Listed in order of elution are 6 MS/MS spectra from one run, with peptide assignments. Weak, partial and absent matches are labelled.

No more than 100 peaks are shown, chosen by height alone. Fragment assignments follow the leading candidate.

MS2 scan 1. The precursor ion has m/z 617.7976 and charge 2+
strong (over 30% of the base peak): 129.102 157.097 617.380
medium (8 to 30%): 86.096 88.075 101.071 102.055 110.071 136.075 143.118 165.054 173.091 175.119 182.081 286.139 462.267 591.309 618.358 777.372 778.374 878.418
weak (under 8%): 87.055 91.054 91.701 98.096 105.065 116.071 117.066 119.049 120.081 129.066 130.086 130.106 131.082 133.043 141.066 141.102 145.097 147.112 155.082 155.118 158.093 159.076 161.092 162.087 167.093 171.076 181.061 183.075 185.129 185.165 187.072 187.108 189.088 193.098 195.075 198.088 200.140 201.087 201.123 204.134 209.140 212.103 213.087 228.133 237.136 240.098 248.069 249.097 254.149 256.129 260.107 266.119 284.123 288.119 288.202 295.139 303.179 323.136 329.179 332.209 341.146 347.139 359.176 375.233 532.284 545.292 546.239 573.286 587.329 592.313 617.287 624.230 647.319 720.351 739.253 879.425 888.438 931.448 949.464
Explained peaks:
175.119	y1
288.202	y2
375.233	y3
462.267	y4
591.309	y5
720.351	y6
777.372	y7
878.418	y8
949.464	y9
157.097	b2
286.139	b3
158.093	y1-NH3
931.448	y9-H2O
129.102	a2
288.119	int TGE
86.096	Imm-L/I
102.055	Imm-E
130.106	a2 M+1
592.313	y5 M+1
778.374	y7 M+1
879.425	y8 M+1
Match: GVEATGEESSIR (0.99)

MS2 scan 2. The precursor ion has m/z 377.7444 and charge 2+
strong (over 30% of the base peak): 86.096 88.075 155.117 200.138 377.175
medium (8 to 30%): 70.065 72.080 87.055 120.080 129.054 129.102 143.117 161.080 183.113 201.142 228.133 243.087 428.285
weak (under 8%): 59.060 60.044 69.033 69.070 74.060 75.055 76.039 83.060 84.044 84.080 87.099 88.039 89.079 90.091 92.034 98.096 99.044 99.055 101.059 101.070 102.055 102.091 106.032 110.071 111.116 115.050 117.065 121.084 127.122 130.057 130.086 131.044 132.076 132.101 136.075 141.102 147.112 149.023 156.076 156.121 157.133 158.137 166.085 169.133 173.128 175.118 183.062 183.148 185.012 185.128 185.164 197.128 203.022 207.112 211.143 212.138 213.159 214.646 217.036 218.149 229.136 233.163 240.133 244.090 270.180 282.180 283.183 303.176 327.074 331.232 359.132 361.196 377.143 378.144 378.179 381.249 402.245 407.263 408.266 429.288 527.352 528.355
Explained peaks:
147.112	y1
218.149	y2
331.232	y3
428.285	y4
214.646	y4²⁺
527.352	y5
115.050	b1
228.133	b2
129.102	y1-H2O
130.086	y1-NH3
87.055	a1
200.138	a2
157.133	int LA-CO
169.133	int VP-CO
183.148	int PL-CO
185.128	int LA
185.164	int IV-CO
197.128	int VP
211.143	int PL
213.159	int IV
282.180	int PLA
381.249	int VPLA
70.065	Imm-P
72.080	Imm-V
84.080	Imm-K-NH3
86.096	Imm-L/I
87.099	Imm-L/I M+1
158.137	int LA-CO M+1
201.142	a2 M+1
229.136	b2 M+1
283.183	int PLA M+1
429.288	y4 M+1
528.355	y5 M+1
Match: [Carbamidomethyl]-GIVPLAK (0.60); none of these (0.40)

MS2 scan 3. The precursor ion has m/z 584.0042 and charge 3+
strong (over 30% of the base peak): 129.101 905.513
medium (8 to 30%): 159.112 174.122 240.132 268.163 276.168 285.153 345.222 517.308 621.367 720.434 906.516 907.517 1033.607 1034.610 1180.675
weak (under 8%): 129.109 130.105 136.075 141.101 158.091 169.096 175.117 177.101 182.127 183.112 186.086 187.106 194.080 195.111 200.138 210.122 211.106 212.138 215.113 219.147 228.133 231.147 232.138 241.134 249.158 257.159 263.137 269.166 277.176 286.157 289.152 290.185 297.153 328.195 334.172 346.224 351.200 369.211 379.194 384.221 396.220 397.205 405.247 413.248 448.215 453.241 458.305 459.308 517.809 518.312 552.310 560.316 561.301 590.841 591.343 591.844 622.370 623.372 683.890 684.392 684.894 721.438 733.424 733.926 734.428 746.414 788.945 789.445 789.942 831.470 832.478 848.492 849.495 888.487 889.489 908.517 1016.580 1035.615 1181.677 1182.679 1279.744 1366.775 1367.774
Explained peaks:
175.117	y1
232.138	y2
345.222	y3
458.305	y4
621.367	y5
720.434	y6
848.492	y7
905.513	y8
1033.607	y9
517.308	y9²⁺
1180.675	y10
590.841	y10²⁺
1279.744	y11
1366.775	y12
683.890	y12²⁺
733.424	y13²⁺
285.153	b2
384.221	b3
158.091	y1-NH3
215.113	y2-NH3
328.195	y3-NH3
831.470	y7-NH3
888.487	y8-NH3
1016.580	y9-NH3
788.945	y14-NH3²⁺
453.241	b4-H2O
552.310	b5-H2O
129.101	a1
257.159	a2
159.112	int VS-CO
169.096	int VS-H2O
186.086	int GQ
187.106	int VS
200.138	int QV-CO
228.133	int QV
263.137	int VY
276.168	int FK
334.172	int SVF
413.248	int KGQV
448.215	int GQVY
136.075	Imm-Y
130.105	a1 M+1
286.157	b2 M+1
346.224	y3 M+1
459.308	y4 M+1
517.809	y9²⁺ M+1
518.312	y9²⁺ M+2
591.343	y10²⁺ M+1
591.844	y10²⁺ M+2
622.370	y5 M+1
623.372	y5 M+2
684.392	y12²⁺ M+1
684.894	y12²⁺ M+2
721.438	y6 M+1
733.926	y13²⁺ M+1
734.428	y13²⁺ M+2
789.445	y14-NH3²⁺ M+1
789.942	y14-NH3²⁺ M+2
849.495	y7 M+1
889.489	y8-NH3 M+1
906.516	y8 M+1
907.517	y8 M+2
908.517	y8 M+3
1034.610	y9 M+1
1035.615	y9 M+2
1181.677	y10 M+1
1182.679	y10 M+2
1367.774	y12 M+1
Match: [Carbamidomethyl]-VQVSVFKGQVYILGR (0.75); none of these (0.25)

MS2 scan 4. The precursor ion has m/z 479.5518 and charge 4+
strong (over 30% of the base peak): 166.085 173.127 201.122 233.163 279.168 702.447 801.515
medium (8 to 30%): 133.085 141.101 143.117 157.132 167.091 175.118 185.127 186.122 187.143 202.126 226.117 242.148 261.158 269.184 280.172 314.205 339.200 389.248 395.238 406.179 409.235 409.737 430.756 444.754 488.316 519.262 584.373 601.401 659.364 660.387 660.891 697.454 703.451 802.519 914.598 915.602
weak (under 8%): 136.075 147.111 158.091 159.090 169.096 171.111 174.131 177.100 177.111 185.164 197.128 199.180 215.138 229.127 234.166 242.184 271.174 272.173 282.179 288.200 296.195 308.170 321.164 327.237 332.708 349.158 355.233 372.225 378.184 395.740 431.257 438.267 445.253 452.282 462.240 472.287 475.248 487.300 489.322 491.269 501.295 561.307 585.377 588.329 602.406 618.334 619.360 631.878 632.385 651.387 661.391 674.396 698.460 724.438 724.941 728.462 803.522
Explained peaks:
175.118	y1
288.200	y2
389.248	y3
488.316	y4
601.401	y5
702.447	y6
801.515	y7
914.598	y8
660.387	y12²⁺
724.438	y13²⁺
185.127	b2
242.148	b3
355.233	b4
501.295	b10²⁺
372.225	b11³⁺
158.091	y1-NH3
271.174	y2-NH3
186.122	y3-H2O²⁺
584.373	y5-NH3
651.387	y12-H2O²⁺
157.132	a2
327.237	a4
296.195	int LVT-H2O
314.205	int LVT
406.179	int PGGH[Carbamidomethyl]
519.262	int PGGH[Carbamidomethyl]L
618.334	int PGGH[Carbamidomethyl]LV
489.322	y4 M+1
585.377	y5-NH3 M+1
602.406	y5 M+1
660.891	y12²⁺ M+1
661.391	y12²⁺ M+2
703.451	y6 M+1
724.941	y13²⁺ M+1
802.519	y7 M+1
803.522	y7 M+2
915.602	y8 M+1
Match: LAGLLKPGGH[Carbamidomethyl]LVTLVTLR (0.65); none of these (0.35)

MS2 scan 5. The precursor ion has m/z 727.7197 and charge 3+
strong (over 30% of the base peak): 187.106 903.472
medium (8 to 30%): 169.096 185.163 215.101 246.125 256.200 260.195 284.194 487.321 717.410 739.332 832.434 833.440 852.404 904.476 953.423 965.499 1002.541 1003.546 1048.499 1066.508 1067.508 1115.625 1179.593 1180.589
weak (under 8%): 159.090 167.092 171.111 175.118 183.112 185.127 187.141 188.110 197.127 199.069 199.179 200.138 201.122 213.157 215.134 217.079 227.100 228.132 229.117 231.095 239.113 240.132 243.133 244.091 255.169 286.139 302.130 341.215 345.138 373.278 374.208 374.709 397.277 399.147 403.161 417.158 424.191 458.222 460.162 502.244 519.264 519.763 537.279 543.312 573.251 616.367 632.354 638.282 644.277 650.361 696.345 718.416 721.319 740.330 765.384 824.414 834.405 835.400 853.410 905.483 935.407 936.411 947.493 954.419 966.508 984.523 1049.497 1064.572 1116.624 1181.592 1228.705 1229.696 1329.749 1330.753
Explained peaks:
260.195	y2
373.278	y3
187.141	y3²⁺
487.321	y4
616.367	y5
717.410	y6
832.434	y7
903.472	y8
1002.541	y9
1115.625	y10
1228.705	y11
1329.749	y12
215.101	b2
302.130	b3
417.158	b4
953.423	b9
1066.508	b10
1179.593	b11
984.523	y9-H2O
399.147	b4-H2O
935.407	b9-H2O
1048.499	b10-H2O
187.106	a2
171.111	int LG
185.163	int IV-CO
199.069	int DT-H2O
200.138	int NL-CO
201.122	int DL-CO
213.157	int IV
217.079	int DT
228.132	int NL
229.117	int DL
231.095	int TE
239.113	int HT
244.091	int EN
284.194	int IVA
286.139	int DLG
341.215	int NLL
345.138	int TEN
397.277	int LIVA
424.191	int GQHT
458.222	int TENL
460.162	int DTEN
188.110	a2 M+1
718.416	y6 M+1
833.440	y7 M+1
904.476	y8 M+1
905.483	y8 M+2
936.411	b9-H2O M+1
954.419	b9 M+1
1003.546	y9 M+1
1049.497	b10-H2O M+1
1067.508	b10 M+1
1116.624	y10 M+1
1180.589	b11 M+1
1181.592	b11 M+2
1330.753	y12 M+1
Match: DVSDLGQHTLIVADTENLLK (0.99)

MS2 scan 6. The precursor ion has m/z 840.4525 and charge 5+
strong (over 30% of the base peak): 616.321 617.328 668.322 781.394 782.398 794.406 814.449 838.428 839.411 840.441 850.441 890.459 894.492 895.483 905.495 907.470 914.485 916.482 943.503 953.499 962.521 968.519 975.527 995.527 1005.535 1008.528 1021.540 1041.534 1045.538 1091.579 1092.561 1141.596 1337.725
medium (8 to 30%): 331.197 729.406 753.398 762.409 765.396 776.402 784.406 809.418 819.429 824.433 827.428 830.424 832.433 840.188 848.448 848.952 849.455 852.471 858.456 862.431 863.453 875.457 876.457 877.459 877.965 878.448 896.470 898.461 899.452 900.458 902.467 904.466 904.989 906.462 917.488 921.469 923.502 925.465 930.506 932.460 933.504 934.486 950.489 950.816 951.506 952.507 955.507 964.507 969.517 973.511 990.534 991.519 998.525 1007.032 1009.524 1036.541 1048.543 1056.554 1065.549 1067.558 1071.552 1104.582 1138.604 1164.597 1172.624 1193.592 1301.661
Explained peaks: no assignments
Match: EVQALIAEGIALVWESYKLDPYVQRLAETVFNFQEK as its M+1 isotope (0.40); none of these (0.60)

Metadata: Recorded for this sample: genotype: wild type. Digest: trypsin. Fragmentation mode: HCD.